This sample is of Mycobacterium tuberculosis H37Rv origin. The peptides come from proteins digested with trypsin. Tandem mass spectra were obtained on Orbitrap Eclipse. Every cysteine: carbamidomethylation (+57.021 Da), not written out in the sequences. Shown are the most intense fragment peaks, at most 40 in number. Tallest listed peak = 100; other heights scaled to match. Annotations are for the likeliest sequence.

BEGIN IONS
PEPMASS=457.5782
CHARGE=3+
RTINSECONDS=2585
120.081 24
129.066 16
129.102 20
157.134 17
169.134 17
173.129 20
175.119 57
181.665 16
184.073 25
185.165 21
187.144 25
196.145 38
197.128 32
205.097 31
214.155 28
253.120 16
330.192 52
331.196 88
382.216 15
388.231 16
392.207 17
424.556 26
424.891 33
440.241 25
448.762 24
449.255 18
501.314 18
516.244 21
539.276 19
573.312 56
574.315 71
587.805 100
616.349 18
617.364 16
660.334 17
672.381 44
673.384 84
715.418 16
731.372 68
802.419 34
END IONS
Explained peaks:
175.119: y1 +R
382.216: y6(2+)
539.276: y9(2+) +QAD
587.805: y10(2+) +P
392.207: y10(3+)
424.556: y11(3+) +P
197.128: b2 +VP
169.134: a2
120.081: immonium F
424.891: y11(3+) iso1
Rank 1: VPPQADTFSRPR
Reliability: high
Molecular formula: C60H95N19O18; Calculated monoisotopic mass: 1369.7102 Da; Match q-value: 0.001; From protein: Serine/threonine protein phosphatase PstP (pstP, P9WHW5); Protein's organism: Mycobacterium tuberculosis; Precursor neutral mass: 1369.713 Da; Order taken from the database: Q4-D6, T7-P11